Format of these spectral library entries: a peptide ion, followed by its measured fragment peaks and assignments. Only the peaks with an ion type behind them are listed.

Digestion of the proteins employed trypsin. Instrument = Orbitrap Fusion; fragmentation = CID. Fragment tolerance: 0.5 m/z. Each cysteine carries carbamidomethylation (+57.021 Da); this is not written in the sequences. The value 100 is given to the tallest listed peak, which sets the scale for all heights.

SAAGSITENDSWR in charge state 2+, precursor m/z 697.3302
907.4 | 100 y7
688.5 | 59 prec-H2O^2
618.5 | 46 y11^2
908.5 | 37 y7 iso1
806.4 | 34 y6
677.1 | 34 y5
469.2 | 24 b6-H2O
1020.5 | 21 y8
563.2 | 14 y4
609.5 | 13 y11-H2O^2
356.0 | 10 b5-H2O
1107.4 | 9 y9
582.9 | 9 y10^2
1164.4 | 9 y10
1021.6 | 8 y8 iso1
448.1 | 7 y3
374.2 | 7 b5
487.2 | 7 b6
570.2 | 6 b7-H2O
470.2 | 6 b6-H2O iso1
678.3 | 6 y5 iso1
1165.5 | 5 y10 iso1
361.2 | 5 y2
1033.4 | 3 b11
Match probability: 0.99

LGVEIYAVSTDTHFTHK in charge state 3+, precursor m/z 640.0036
825.4 | 100 y14^2
704.1 | 76 y12^2
760.6 | 54 y13^2
903.2 | 51 y16^2
874.8 | 34 y15^2
587.2 | 33 y10^2
622.6 | 28 y11^2
613.5 | 25 y11-H2O^2
583.5 | 23 y15^3
399.3 | 13 b4
537.5 | 11 y9^2
512.4 | 10 b5
270.2 | 4 b3
675.3 | 4 b6
746.3 | 3 b7
513.3 | 3 b5 iso1
532.3 | 3 y4
Match probability: 0.99